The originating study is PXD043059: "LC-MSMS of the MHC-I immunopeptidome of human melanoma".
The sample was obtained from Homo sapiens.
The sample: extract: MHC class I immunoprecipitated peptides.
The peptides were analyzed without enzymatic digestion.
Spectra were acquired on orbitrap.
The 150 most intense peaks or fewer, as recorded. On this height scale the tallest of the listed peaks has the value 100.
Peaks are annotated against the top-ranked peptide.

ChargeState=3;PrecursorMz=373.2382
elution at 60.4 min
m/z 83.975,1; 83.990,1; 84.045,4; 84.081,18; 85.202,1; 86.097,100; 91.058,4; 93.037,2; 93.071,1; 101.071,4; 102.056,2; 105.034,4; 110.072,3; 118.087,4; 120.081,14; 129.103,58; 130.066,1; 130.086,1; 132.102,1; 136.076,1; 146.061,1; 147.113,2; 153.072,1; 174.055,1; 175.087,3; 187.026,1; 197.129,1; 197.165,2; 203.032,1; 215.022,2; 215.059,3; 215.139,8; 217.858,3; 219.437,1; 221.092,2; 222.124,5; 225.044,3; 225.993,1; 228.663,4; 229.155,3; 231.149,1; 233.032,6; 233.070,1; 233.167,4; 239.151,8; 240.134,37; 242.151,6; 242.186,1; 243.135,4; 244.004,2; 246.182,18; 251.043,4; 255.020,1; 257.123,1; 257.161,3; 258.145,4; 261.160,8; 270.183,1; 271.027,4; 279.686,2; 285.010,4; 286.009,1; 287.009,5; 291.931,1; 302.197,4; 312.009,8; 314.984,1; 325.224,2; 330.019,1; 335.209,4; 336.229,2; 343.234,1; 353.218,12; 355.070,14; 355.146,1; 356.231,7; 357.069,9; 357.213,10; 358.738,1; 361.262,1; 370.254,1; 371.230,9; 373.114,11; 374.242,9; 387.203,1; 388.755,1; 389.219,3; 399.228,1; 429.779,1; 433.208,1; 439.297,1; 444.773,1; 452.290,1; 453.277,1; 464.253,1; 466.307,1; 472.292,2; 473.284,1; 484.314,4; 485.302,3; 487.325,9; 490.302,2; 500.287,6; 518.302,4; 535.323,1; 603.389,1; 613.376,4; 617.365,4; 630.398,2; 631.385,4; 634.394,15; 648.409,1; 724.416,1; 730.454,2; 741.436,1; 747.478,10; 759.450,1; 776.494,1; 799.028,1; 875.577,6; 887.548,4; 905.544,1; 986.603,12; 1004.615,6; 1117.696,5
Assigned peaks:
m/z 84.045: imm E-H2O
m/z 84.081: imm K-NH3
m/z 86.097: imm L/I
m/z 101.071: imm Q
m/z 102.056: imm E
m/z 118.087: y1
m/z 120.081: imm F
m/z 215.139: a2
m/z 229.155: y2-NH3
m/z 233.167: internal-IF-CO
m/z 240.134: internal-EK-H2O
m/z 242.151: internal-LQ
m/z 242.186: internal-KI
m/z 243.135: b2
m/z 246.182: y2
m/z 257.161: internal-QK
m/z 258.145: internal-EK
m/z 261.160: internal-IF
m/z 343.234: a3
m/z 353.218: b3-H2O
m/z 356.231: y3-H2O
m/z 357.213: y3-NH3
m/z 371.230: b3
m/z 374.242: internal-IFL
m/z 389.219: internal-FLQ
m/z 429.779: y7-NH3++
m/z 466.307: b4-H2O
m/z 484.314: b4
m/z 487.325: y4
m/z 518.302: internal-EKIF
m/z 603.389: a5
m/z 613.376: b5-H2O
m/z 617.365: y5-NH3
m/z 631.385: b5
m/z 634.394: y5
m/z 730.454: y6-NH3
m/z 747.478: y6
m/z 875.577: y7
m/z 986.603: y8-H2O
m/z 1004.615: y8
m/z 1117.696: parent
Potential peptides:
- LEKIFLQKV | very strong
PTMs: none; Elemental formula: C54H92N12O13; Monoisotopic mass: 1116.6907 Da; Matched intensity: 61%; Bonds covered: 7 of 8; Neutral mass: 1116.693 Da; Residues whose order the peaks leave open: L6-Q7